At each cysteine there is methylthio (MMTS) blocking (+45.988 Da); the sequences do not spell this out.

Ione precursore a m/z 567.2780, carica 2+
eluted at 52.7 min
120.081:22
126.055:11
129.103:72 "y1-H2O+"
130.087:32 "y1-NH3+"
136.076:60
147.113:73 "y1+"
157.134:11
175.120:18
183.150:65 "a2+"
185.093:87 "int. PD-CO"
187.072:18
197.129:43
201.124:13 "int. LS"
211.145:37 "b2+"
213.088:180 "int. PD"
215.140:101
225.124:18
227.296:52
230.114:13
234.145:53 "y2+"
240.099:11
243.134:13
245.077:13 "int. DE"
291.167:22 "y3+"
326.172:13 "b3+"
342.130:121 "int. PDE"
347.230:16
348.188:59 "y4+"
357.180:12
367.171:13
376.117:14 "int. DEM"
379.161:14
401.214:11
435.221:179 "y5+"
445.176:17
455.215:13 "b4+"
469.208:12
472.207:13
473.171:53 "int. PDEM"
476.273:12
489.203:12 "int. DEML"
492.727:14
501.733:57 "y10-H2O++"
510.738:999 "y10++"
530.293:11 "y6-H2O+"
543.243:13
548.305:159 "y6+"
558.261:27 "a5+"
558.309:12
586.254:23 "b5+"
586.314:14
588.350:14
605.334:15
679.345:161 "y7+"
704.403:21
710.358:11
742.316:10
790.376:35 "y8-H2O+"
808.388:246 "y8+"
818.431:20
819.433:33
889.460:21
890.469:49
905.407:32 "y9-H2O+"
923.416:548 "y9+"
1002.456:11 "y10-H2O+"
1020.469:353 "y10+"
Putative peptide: IPDEMLSGGSK
Match confidence: high
PTMs: none; Precursor error: -1.7 ppm; Backbone bonds with an ion: 10 of 10; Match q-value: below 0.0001; Observed mass: 1132.541 Da

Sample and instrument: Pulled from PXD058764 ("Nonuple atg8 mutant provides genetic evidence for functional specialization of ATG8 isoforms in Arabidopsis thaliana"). Biological source: Arabidopsis thaliana. Sample details: strain: Col-0; material: seedlings, 7-day-old; extract: streptavidin pull-down of biotinylated proteins, on-bead trypsin digest. Proteolysis: trypsin. Acquisition: HCD on Orbitrap Exploris 480.